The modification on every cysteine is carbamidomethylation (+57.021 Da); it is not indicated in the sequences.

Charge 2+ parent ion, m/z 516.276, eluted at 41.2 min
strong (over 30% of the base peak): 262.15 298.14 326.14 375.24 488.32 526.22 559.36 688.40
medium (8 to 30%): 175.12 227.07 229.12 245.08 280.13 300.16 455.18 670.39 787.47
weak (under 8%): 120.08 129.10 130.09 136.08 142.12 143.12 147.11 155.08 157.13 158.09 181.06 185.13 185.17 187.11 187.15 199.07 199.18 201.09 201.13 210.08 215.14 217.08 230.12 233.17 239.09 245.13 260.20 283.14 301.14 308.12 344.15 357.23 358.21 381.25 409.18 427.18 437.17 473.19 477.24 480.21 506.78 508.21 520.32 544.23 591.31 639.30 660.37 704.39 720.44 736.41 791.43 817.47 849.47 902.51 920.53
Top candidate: Q[Deamidated]DVEALLSR
Probability: 99%
Elemental formula: C43H74N12O17; Calculated monoisotopic mass: 1030.5295 Da; From protein: Integral membrane protein 2A (ITM2A, O43736); Protein positions: 19-27; Species: Homo sapiens; Measured neutral mass: 1030.537 Da; Order not shown by the fragments: none
Annotation: [(559.36, "y5"), (688.40, "y6"), (375.24, "y3"), (488.32, "y4"), (262.15, "y2"), (326.14, "b3-H2O"), (526.22, "b5-H2O"), (245.08, "b2"), (455.18, "b4-H2O"), (787.47, "y7"), (229.12, "internal-VE"), (227.07, "b2-H2O"), (175.12, "y1"), (670.39, "y6-H2O"), (300.16, "internal-VEA"), (201.13, "internal-LS"), (639.30, "b6-H2O"), (344.15, "b3"), (217.08, "a2"), (185.13, "internal-AL"), (201.09, "internal-EA"), (245.13, "y2-NH3"), (157.13, "internal-AL-CO"), (902.51, "y8"), (357.23, "y3-H2O"), (230.12, "internal-VE iso1"), (158.09, "y1-NH3"), (544.23, "b5"), (473.19, "b4"), (358.21, "y3-NH3")]

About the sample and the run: The sample is from Homo sapiens. Proteins were proteolysed with trypsin. These are HCD spectra.